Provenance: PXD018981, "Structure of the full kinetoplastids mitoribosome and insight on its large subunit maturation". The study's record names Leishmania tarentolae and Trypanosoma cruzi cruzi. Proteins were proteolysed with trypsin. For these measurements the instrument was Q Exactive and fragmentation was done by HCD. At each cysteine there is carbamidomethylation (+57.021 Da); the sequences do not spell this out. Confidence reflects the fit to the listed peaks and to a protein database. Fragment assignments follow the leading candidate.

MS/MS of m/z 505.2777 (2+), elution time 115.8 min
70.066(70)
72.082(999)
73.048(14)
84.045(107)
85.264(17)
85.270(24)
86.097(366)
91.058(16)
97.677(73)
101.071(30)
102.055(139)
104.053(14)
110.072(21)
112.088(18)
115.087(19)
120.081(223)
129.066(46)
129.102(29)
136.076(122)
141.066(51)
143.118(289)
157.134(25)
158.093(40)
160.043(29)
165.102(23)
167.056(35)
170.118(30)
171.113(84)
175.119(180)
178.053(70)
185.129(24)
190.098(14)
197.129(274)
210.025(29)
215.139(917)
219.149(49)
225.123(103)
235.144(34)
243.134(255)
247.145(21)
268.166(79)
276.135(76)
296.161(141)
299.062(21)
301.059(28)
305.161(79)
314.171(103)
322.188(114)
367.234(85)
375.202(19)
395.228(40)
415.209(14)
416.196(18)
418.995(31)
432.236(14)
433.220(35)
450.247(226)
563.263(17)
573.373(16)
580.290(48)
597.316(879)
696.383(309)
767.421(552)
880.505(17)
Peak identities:
- y(1), 175.119
- y(2), 322.188
- y(3), 450.247
- y(4), 597.316
- y(5), 696.383
- y(6), 767.421
- y(7), 880.505
- b(2), 243.134
- b(3), 314.171
- y(1)-NH3, 158.093
- y(2)-NH3, 305.161
- y(3)-H2O, 432.236
- y(3)-NH3, 433.220
- y(4)-NH3, 580.290
- b(2)-H2O, 225.123
- b(3)-H2O, 296.161
- b(4)-H2O, 395.228
- a(1), 102.055
- a(2), 215.139
- int(AV-CO), 143.118
- int(LA-CO), 157.134
- int(AV), 171.113
- int(LA), 185.129
- int(VF-CO), 219.149
- int(VF), 247.145
- int(FQ), 276.135
- int(VFQ), 375.202
- immonium V, 72.082
- immonium E-H2O, 84.045
- immonium L/I, 86.097
- immonium Q, 101.071
- immonium R-NH3, 112.088
- immonium F, 120.081
Ranked matches:
1. ELAVFQFR - confident, 99%
Formula: C48H72N12O12; Theoretical neutral mass: 1008.5393 Da; Bond coverage: 7 of 7; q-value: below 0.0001; Measured neutral mass: 1008.541 Da